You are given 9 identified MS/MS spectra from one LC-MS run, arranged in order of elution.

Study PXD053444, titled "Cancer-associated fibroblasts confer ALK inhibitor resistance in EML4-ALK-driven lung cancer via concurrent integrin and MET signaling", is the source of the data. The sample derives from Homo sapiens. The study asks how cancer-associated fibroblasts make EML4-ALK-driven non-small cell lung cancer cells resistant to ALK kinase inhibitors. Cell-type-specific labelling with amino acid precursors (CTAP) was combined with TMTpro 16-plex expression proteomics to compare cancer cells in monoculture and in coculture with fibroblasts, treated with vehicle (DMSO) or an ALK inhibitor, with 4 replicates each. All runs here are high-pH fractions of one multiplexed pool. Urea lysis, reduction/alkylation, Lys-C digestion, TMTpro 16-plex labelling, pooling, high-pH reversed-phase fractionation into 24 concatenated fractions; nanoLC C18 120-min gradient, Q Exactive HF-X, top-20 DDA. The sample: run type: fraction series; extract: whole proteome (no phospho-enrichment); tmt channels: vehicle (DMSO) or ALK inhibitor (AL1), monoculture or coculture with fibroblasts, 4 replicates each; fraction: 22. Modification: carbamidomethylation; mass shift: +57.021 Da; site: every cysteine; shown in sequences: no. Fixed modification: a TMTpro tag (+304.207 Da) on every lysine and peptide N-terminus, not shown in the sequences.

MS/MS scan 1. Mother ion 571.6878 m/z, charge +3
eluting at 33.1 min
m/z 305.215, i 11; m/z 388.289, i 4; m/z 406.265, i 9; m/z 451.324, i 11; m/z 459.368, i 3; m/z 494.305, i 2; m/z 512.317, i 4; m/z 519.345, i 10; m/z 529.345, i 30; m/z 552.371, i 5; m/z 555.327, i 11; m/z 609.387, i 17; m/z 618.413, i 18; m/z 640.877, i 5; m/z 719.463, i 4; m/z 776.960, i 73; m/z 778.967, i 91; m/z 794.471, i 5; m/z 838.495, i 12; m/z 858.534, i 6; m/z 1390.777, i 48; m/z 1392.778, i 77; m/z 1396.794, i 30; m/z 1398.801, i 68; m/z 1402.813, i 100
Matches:
1. TLVTRTQGTK, 90%
Cleavages seen: 8 of 9
Protein: Small ribosomal subunit protein eS1 (RPS3A, P61247)
Protein positions: 47-56
Organism: Homo sapiens
Fragment ions: 618.413 = b3, 609.387 = y3, 838.495 = y5, 451.324 = y1, 305.215 = whole tag, 519.345 = b2, 406.265 = b1, 858.534 = b5-NH3, 552.371 = y2, 719.463 = b4

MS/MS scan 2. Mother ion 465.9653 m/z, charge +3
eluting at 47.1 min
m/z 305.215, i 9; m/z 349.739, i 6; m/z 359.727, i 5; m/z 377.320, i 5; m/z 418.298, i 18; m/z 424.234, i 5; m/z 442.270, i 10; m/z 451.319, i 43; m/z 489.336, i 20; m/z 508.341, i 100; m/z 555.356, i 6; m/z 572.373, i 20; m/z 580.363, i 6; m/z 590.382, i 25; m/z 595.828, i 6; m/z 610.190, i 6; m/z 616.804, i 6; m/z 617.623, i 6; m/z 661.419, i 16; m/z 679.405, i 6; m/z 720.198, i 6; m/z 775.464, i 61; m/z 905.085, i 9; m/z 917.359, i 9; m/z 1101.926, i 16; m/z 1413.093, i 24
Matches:
1. IATANLGK, 99%
Cleavages seen: 7 of 7
Protein: Transmembrane protein 214 (TMEM214, Q6NUQ4)
Protein positions: 233-240
Organism: Homo sapiens
Fragment ions: 508.341 = y2, 775.464 = b5, 451.319 = y1, 590.382 = b3, 572.373 = b3-H2O, 489.336 = b2, 418.298 = b1, 661.419 = b4, 305.215 = whole tag, 359.727 = y4-NH3++

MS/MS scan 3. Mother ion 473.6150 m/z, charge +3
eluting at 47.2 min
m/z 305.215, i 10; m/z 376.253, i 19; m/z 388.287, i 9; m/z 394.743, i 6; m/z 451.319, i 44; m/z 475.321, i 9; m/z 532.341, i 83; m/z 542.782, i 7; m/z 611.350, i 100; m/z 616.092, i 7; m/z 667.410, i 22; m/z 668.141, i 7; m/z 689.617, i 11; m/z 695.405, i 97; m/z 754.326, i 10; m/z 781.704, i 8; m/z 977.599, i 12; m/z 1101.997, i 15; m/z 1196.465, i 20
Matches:
1. AVGYICK, 99%
Cleavages seen: 6 of 6
Protein: N-acylneuraminate cytidylyltransferase (CMAS, Q8NFW8)
Protein positions: 400-406
Organism: Homo sapiens
Fragment ions: 611.350 = y2, 695.405 = b4, 532.341 = b3, 451.319 = y1, 667.410 = a4, 376.253 = b1, 305.215 = whole tag, 475.321 = b2

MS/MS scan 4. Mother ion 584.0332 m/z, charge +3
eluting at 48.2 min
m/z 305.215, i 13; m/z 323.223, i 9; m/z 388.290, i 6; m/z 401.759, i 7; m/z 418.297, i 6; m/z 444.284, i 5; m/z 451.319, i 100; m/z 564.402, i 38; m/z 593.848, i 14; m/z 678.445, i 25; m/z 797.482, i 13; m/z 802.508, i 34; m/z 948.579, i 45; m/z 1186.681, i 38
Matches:
1. RILDAAGANLK, 90%
Cleavages seen: 4 of 10
Protein: Glyoxylate reductase/hydroxypyruvate reductase (GRHPR, Q9UBQ7)
Protein positions: 66-76
Organism: Homo sapiens
Fragment ions: 451.319 = y1, 948.579 = y7, 1186.681 = b9, 564.402 = y2, 802.508 = b4, 678.445 = y3, 593.848 = b9++, 305.215 = whole tag, 401.759 = b4++

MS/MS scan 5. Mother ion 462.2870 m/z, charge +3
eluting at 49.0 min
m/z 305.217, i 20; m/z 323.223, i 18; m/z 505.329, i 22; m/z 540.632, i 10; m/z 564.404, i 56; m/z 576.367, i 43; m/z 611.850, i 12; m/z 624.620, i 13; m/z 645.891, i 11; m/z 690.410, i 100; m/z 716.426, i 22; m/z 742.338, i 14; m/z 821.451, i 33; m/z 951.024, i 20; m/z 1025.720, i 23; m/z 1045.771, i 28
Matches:
1. TVANMIK, 95%
Cleavages seen: 4 of 6
Protein: S-phase kinase-associated protein 1 (SKP1, P63208)
Protein positions: 122-128
Organism: Homo sapiens
Fragment ions: 690.410 = b4, 564.404 = y2, 576.367 = b3, 821.451 = b5, 505.329 = b2

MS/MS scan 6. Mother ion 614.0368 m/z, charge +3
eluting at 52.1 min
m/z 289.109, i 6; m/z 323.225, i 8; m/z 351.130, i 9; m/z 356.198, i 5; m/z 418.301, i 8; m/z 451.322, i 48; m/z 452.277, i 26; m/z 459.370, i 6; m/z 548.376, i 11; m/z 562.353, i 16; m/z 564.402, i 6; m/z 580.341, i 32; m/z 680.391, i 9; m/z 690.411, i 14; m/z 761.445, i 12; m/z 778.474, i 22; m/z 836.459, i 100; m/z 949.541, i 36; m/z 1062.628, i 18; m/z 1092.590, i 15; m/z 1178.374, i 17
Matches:
1. FQQQILAQQK, 99%
Cleavages seen: 5 of 9
Protein: Serine/threonine-protein kinase TAO3 (TAOK3, Q9H2K8)
Protein positions: 533-542
Organism: Homo sapiens
Fragment ions: 836.459 = b4, 451.322 = y1, 949.541 = b5, 580.341 = b2, 778.474 = y4, 1062.628 = b6, 562.353 = y2-NH3, 690.411 = y3-NH3, 761.445 = y4-NH3

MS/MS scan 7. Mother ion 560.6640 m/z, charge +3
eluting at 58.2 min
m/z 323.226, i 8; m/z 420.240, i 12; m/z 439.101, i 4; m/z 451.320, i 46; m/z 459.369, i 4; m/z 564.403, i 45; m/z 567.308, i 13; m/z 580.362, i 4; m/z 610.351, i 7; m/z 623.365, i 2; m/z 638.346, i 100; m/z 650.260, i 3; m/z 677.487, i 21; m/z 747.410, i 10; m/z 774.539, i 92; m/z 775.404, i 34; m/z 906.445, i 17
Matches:
1. DFAHMPLLK, 99%
Cleavages seen: 8 of 8
Protein: Sterol 26-hydroxylase, mitochondrial (CYP27A1, Q02318)
Protein positions: 379-387
Organism: Homo sapiens
Fragment ions: 638.346 = b3, 774.539 = y4, 451.320 = y1, 564.403 = y2, 775.404 = b4, 677.487 = y3, 906.445 = b5, 567.308 = b2, 420.240 = b1, 747.410 = a4, 610.351 = a3

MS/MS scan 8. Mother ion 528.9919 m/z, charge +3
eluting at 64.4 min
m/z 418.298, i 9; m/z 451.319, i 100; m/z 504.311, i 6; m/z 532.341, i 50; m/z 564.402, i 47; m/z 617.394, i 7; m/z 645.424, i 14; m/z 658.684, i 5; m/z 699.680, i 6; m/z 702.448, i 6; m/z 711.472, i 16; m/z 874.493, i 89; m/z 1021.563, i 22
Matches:
1. LNLGGDFIK, 99%
Cleavages seen: 7 of 8
Protein: Protein YIPF4 (YIPF4, Q9BSR8)
Protein positions: 39-47
Organism: Homo sapiens
Fragment ions: 451.319 = y1, 874.493 = b6, 532.341 = b2, 564.402 = y2, 1021.563 = b7, 711.472 = y3, 645.424 = b3, 418.298 = b1, 702.448 = b4

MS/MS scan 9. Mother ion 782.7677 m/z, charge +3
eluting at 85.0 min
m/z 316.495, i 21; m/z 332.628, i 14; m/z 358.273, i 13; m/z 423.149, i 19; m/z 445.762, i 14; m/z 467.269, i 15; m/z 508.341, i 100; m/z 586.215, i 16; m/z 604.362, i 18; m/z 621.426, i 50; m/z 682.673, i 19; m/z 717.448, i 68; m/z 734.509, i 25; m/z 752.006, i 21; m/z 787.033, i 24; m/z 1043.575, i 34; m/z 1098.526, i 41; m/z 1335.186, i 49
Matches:
1. DLAIYYSYGDFLLGK, 90%
Cleavages seen: 6 of 14
Protein: 28S rRNA (cytosine(4447)-C(5))-methyltransferase (NOP2, P46087)
Protein positions: 273-287
Organism: Homo sapiens
Fragment ions: 508.341 = y2, 717.448 = b4, 621.426 = y3, 1043.575 = b6, 734.509 = y4, 423.149 = internal-SYGD, 604.362 = b3